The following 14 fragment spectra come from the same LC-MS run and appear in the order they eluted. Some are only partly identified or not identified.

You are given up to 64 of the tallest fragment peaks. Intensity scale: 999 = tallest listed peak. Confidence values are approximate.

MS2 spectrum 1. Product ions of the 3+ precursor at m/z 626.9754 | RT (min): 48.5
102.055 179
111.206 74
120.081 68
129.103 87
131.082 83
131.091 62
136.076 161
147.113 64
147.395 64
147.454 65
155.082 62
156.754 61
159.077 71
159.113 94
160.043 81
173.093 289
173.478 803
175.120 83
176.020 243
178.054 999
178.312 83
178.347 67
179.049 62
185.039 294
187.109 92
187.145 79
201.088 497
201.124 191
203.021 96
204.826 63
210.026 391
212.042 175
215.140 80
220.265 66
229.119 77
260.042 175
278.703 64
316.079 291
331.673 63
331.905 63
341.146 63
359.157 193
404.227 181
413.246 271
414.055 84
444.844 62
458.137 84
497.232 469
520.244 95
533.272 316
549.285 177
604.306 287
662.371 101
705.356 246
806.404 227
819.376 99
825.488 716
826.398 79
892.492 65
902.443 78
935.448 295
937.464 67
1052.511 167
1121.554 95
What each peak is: y1 +R 175.120; y4 +GAT 404.227; y5 +E 533.272; y6 +A 604.306; y7 +T 705.356; y8 +T 806.404; y9 +E 935.448; y11 +SV 1121.554; b2 +AE 201.088; b9-H2O 826.398; a2 173.093; internal VSGD 359.157; immonium E 102.055
Peptide call: AEVSGDVVSVETTAEGATR selected as M+1
Confidence: 99%
Next best: n/a
Elemental formula: C76H128N22O33

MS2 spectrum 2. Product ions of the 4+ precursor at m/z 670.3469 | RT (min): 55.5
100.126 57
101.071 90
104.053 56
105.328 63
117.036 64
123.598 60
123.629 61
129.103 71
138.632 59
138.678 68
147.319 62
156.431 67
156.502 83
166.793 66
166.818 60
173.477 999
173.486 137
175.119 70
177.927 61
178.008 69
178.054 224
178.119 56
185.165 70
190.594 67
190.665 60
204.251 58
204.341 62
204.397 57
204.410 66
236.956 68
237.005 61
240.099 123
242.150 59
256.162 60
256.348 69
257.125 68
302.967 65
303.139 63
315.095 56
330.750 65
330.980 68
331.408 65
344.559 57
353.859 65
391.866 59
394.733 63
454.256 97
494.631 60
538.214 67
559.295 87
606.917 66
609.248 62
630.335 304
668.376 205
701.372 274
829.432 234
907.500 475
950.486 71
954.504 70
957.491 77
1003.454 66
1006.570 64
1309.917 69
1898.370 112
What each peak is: y1 +R 175.119; y4 +QQQ 559.295; y5 +A 630.335; y6 +A 701.372; y7 +Q 829.432; y8 +Q 957.491; b6 668.376; b9 +PAA 907.500; b9^2 454.256; b10 +V 1006.570; a2 185.165; internal AAV 242.150; immonium Q 101.071; immonium M 104.053
Peptide call: VISRPDPAAVAQQQMQQQAAQQQR selected as M+1
Confidence: 90%
Next best: n/a
Elemental formula: C110H185N39O37S

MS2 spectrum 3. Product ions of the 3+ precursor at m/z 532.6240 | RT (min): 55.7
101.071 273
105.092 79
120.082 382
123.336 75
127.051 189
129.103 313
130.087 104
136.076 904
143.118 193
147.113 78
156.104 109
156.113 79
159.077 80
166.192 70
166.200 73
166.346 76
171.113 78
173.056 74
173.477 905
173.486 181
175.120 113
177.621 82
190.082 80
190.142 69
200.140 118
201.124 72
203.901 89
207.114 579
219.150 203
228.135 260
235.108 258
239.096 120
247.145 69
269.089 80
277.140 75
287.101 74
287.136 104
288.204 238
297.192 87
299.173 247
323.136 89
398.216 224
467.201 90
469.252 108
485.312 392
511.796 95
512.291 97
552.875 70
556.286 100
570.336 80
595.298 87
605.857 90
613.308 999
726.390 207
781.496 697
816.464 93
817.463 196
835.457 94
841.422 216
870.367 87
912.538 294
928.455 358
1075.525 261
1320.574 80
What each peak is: y1 +K 147.113; y4 +PLQ 485.312; y7 +PAK 781.496; y8 +M 912.538; y10^2 +VQ 570.336; y11^2 +A 605.857; b2 +GN[+0.9840] 173.056; b3 +N 287.101; b11^2 556.286; y1-H2O 129.103; y1-NH3 130.087; y9-NH3^2 512.291; b3-H2O 269.089; immonium Q 101.071
Peptide call: GN[+0.9840]NVAVQMPAKPLQK
Confidence: 95%
Next best: n/a
Elemental formula: C69H118N20O21S

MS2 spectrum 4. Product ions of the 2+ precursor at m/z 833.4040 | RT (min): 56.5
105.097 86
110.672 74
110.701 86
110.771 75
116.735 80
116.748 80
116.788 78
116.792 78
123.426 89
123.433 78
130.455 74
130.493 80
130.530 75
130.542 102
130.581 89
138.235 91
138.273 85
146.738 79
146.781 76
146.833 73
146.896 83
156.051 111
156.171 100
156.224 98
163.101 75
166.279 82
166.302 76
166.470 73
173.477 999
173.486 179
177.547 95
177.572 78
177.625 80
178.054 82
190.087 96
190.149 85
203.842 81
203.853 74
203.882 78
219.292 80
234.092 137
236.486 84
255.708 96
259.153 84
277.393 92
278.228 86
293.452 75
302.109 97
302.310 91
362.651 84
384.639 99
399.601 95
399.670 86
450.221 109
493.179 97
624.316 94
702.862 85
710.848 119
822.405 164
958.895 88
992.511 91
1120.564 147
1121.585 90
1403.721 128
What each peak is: y4 450.221; y7 +VC[+57.0215]I 822.405; y9 +AV 992.511; y10 +Q 1120.564; y13 +PSV 1403.721; a2 234.092
Peptide call: C[+57.0215]TPSVQAVVC[+57.0215]ITSDK selected as M+1
Confidence: 80%
Next best: something unlisted, 20%

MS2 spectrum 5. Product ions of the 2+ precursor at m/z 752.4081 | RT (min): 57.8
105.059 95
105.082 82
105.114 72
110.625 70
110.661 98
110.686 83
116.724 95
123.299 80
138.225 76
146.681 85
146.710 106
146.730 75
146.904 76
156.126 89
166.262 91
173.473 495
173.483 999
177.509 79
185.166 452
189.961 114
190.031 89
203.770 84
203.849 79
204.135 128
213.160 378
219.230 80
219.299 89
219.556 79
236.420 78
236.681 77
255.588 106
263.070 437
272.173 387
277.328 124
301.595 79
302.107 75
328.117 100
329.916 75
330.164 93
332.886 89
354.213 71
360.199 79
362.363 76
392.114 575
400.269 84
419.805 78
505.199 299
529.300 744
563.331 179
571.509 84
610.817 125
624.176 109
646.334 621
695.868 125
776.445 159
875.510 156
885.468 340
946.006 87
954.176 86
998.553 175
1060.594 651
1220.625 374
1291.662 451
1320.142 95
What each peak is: y2 +PR 272.173; y3 +K 400.269; y4 +Y 563.331; y6 +NV 776.445; y7 +V 875.510; y10 +GGA 1060.594; y11 +C[+57.0215] 1220.625; y11^2 610.817; y12 +A 1291.662; y12^2 646.334; y13^2 +V 695.868; b2 +LV 213.160; a2 185.166
Peptide call: LVAC[+57.0215]GGAVNVYKPR
Confidence: 99%
Next best: n/a
Elemental formula: C66H110N20O18S; Termini: one end was not made by the enzyme

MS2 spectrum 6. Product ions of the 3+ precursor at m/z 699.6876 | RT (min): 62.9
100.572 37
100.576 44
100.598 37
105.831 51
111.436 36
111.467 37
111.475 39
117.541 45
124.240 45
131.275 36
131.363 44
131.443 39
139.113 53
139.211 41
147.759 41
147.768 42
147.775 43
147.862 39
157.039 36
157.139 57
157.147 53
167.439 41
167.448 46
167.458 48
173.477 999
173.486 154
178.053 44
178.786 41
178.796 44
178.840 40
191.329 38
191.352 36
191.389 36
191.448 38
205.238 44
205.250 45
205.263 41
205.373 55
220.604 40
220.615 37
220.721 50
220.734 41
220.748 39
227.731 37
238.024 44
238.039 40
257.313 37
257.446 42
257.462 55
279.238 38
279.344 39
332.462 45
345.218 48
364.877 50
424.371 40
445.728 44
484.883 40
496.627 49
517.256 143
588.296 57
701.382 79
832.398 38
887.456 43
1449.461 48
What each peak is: y4 517.256; y5 +A 588.296; y6 +L 701.382; y8 +GE 887.456
Peptide call: AAVLAATGAGEPEAGELAPNMR selected as M+1
Confidence: 60%
Next best: something unlisted, 40%

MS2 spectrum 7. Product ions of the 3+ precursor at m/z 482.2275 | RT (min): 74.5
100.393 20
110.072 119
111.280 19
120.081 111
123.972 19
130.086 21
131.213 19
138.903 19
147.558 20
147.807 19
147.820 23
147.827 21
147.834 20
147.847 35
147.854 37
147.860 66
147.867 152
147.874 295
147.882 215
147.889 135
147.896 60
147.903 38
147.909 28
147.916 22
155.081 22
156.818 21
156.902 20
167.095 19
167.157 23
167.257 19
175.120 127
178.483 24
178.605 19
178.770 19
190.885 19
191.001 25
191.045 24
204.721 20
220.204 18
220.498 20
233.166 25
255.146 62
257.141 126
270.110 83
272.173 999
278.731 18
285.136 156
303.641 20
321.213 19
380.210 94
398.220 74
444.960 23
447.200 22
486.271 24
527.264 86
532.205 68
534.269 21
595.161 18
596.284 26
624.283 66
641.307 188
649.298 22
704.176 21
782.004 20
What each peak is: y1 +R 175.120; y2 +P 272.173; y4 +FD 534.269; y5 +D 649.298; b2 +HF 285.136; b3 +I 398.220; b4 +E 527.264; b5 +N 641.307; y2-NH3 255.146; b3-H2O 380.210; b5-NH3 624.283; b8-NH3^2 447.200; a2 257.141; internal PG 155.081; internal PGD 270.110; internal PGDFD 532.205; immonium H 110.072; immonium F 120.081
Peptide call: HFIENPGDFDPR selected as M+1
Confidence: 99%
Next best: n/a
Elemental formula: C65H90N18O20

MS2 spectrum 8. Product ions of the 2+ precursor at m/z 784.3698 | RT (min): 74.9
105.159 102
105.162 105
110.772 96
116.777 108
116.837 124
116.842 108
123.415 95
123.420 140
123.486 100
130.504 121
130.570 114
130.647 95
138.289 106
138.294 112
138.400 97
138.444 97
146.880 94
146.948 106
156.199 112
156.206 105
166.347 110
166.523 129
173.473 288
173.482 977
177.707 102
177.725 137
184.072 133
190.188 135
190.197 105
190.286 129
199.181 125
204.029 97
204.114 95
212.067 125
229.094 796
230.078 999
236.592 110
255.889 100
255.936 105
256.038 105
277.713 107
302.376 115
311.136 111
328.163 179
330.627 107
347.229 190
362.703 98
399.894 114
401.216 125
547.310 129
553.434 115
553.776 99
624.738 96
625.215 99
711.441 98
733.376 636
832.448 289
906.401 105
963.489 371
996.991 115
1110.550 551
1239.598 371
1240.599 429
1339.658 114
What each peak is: none
Peptide call: unidentified

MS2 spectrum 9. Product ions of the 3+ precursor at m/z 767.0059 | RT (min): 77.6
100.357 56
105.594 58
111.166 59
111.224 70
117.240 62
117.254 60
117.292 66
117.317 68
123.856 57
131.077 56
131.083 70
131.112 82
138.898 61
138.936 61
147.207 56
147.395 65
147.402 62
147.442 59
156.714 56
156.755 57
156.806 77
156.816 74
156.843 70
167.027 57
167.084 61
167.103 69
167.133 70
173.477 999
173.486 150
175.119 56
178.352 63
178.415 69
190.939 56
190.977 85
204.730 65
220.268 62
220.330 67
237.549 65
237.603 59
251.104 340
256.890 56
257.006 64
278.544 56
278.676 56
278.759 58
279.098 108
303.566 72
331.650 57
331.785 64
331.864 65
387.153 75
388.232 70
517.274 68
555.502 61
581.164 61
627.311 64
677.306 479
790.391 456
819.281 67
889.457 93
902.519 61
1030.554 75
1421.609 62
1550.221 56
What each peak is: y1 +R 175.119; y3 +NV 388.232; y4 +E 517.274; y5 +C[+57.0215] 677.306; y6 +L 790.391; y7 +V 889.457; y12 1421.609; b2 +DY 279.098; a2 251.104; internal DGVD 387.153
Peptide call: DYIDGVDVAEGDC[+57.0215]VLC[+57.0215]ENVR selected as M+1
Confidence: 90%
Next best: n/a
Elemental formula: C94H148N26O37S2

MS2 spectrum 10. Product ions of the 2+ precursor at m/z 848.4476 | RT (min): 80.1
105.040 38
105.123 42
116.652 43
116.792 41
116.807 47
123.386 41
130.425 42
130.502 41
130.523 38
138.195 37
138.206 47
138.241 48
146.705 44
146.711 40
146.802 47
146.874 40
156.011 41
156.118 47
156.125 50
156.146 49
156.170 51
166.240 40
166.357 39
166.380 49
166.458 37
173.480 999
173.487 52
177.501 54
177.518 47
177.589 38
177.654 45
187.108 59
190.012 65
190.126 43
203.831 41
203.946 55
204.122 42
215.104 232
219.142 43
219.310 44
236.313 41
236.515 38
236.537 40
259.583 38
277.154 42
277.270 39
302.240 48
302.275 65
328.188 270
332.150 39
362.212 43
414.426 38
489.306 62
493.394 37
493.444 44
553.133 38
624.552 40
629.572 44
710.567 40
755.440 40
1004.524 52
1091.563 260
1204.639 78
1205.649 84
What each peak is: y4 489.306; y9 1004.524; y10 +S 1091.563; y11 +L 1204.639; b2 +DV 215.104; b3 +L 328.188; a2 187.108; y11 13C 1205.649
Peptide call: DVLYLSGEESLTQLK selected as M+1
Confidence: 90%
Next best: n/a
Elemental formula: C75H123N17O27

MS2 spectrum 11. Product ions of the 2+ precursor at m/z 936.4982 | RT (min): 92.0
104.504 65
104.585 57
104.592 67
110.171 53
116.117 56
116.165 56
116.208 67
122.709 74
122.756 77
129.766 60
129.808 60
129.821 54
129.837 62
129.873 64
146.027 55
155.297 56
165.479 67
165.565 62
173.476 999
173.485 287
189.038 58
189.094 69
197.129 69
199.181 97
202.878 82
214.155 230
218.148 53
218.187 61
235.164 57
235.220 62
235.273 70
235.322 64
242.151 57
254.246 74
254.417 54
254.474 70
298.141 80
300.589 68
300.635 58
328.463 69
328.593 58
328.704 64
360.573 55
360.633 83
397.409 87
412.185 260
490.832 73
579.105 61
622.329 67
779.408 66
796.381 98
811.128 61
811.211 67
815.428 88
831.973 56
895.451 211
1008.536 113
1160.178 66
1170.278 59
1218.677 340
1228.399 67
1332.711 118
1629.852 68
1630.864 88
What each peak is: y7 796.381; y8 +V 895.451; y9 +L 1008.536; y11 +PL 1218.677; y12 +N 1332.711; y15 +PAE 1629.852; y15^2 815.428; b2 +QL 242.151; a2 214.155; internal PAE 298.141; internal PAEN 412.185; y15 13C 1630.864
Peptide call: QLPAENPLLVYC[+57.0215]AIGGR selected as M+1
Confidence: 85%
Next best: something unlisted, 15%
Elemental formula: C83H135N23O24S

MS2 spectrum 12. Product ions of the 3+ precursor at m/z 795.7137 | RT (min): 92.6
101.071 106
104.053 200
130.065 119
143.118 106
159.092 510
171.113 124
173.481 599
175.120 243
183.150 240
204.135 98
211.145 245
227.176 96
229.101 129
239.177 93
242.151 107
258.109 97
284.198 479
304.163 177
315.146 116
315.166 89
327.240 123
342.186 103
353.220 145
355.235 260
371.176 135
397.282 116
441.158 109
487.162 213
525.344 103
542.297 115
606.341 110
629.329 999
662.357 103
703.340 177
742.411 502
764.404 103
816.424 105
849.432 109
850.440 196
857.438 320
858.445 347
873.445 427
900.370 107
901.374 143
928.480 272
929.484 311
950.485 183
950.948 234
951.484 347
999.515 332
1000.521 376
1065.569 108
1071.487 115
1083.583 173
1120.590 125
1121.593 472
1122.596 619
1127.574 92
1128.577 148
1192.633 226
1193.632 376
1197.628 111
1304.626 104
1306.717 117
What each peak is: y1 +R 175.120; y2 +E 304.163; y5 +PVE 629.329; y5^2 315.166; y6 +I 742.411; y7 +D 857.438; y8 +A 928.480; y9 +A 999.515; y10 +Q 1127.574; b4 371.176; internal AAD 258.109; internal MPL 342.186; internal PGC[+57.0215]GD 487.162; immonium Q 101.071; immonium M 104.053; immonium W 159.092; y7 13C 858.445; y8 13C 929.484; y9 13C 1000.521; y10 13C 1128.577
Peptide call: AAMPLPGC[+57.0215]GDVWQAADIPVEER selected as M+3
Confidence: 90%
Next best: n/a
Elemental formula: C103H160N28O33S2

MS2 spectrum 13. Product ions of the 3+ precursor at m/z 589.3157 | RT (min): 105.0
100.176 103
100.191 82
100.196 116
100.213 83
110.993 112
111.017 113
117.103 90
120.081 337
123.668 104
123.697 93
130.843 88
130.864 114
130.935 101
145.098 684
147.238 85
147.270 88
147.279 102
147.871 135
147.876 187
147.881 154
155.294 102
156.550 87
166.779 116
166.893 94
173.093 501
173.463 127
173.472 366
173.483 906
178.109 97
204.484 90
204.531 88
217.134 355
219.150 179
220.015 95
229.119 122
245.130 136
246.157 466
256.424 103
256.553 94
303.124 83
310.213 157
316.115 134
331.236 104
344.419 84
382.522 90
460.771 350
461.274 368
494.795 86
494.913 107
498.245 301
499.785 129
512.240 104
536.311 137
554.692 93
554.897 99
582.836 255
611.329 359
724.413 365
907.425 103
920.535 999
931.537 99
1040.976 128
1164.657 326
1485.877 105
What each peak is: y2 +AR 246.157; y4 +HD 498.245; y5 +L 611.329; y6 +L 724.413; y8 +PV 920.535; y8^2 460.771; y10 +PF 1164.657; y10^2 582.836; b2 +TA 173.093; b5-H2O 512.240; a2 145.098; internal PF-CO 217.134; internal LD 229.119; internal PF 245.130; internal PVL 310.213; internal DEA 316.115; immonium F 120.081; y8^2 13C 461.274
Peptide call: TALDEAPFPVLLHDAR selected as M+1
Confidence: 90%
Next best: n/a
Elemental formula: C80H125N21O24

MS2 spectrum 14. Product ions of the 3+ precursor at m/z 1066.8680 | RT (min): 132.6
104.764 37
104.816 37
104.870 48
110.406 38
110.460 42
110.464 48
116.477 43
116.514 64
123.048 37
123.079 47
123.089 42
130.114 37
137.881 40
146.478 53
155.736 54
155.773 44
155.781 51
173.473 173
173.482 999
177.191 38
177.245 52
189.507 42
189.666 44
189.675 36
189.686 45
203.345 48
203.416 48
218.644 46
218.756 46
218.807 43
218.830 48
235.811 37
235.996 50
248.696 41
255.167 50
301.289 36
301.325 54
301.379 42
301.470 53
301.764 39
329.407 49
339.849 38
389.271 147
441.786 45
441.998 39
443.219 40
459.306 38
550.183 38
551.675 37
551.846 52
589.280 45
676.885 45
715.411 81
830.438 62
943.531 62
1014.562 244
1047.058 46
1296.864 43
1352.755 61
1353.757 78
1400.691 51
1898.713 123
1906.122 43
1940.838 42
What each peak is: y6 715.411; y7 +D 830.438; y8 +L 943.531; y9 +A 1014.562; y13 1352.755; y13^2 676.885; b15 1400.691; y13 13C 1353.757
Peptide call: LTTYGESHGAGLGGVIDGC[+57.0215]PAGIALDEAVIQR selected as M+1
Confidence: 60%
Next best: something unlisted, 40%

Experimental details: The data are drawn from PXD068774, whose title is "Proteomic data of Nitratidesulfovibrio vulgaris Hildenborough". The biological source of the sample is Nitratidesulfovibrio vulgaris str. Hildenborough. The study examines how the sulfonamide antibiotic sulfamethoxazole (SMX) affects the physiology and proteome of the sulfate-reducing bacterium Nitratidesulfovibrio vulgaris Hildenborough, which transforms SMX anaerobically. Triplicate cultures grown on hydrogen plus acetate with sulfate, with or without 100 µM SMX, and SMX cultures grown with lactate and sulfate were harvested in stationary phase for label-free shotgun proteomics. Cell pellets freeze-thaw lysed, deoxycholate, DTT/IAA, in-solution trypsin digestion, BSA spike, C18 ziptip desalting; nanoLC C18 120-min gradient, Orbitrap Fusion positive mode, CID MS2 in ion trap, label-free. Conditions of this sample: strain: Hildenborough DSM 644; material: whole cell pellet; treatment: no sulfamethoxazole; dose: 0 µM; medium: hydrogen, acetate, sulfate; time: day 31, late stationary phase; extract: tryptic digest of crude extract. Enzyme: trypsin. Acquisition details: instrument Orbitrap Fusion, fragmentation HCD.